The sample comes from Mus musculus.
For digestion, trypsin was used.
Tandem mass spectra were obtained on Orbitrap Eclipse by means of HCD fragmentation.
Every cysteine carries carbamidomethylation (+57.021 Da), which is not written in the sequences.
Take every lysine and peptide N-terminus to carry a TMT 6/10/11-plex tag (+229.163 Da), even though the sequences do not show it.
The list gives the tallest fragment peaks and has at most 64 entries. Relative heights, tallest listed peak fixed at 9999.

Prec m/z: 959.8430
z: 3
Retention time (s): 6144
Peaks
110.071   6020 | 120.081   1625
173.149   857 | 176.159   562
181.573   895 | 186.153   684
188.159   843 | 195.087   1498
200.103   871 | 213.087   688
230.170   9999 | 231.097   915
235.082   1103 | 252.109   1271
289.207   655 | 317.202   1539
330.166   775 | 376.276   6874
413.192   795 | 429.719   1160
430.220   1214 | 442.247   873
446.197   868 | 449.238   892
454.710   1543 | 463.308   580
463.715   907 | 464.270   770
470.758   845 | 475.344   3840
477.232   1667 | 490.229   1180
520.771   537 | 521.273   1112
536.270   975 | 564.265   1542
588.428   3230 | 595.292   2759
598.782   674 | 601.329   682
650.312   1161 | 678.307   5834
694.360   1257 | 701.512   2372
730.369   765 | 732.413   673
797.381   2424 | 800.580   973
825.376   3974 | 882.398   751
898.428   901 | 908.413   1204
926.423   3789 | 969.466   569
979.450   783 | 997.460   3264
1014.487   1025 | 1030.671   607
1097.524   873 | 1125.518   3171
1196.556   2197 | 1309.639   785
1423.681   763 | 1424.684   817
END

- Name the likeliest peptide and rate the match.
  SCSNFTAQALNHGTETEVLLVK, probability 99%

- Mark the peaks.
  230.170 is tag ion, 376.276 is y1, 110.071 is imm H, 678.307 is b4, 825.376 is b5, 475.344 is y2, 926.423 is b6, 997.460 is b7, 588.428 is y3, 1125.518 is b8, 797.381 is a5, 701.512 is y4, 1196.556 is b9, 477.232 is b2, 120.081 is imm F, 564.265 is b3, 317.202 is b1, 195.087 is int(HG), 252.109 is int(NH), 908.413 is b6-H2O, 650.312 is a4, 536.270 is a3, 800.580 is y5, 231.097 is int(TE), 898.428 is a6, 449.238 is a2, 1097.524 is a8, 200.103 is int(AQ), 1424.684 is b11 iso1, 1309.639 is b10, 979.450 is b7-H2O, 330.166 is int(TEV), 1423.681 is b11, 213.087 is int(TE-H2O), 289.207 is a1, 1030.671 is y7, 969.466 is a7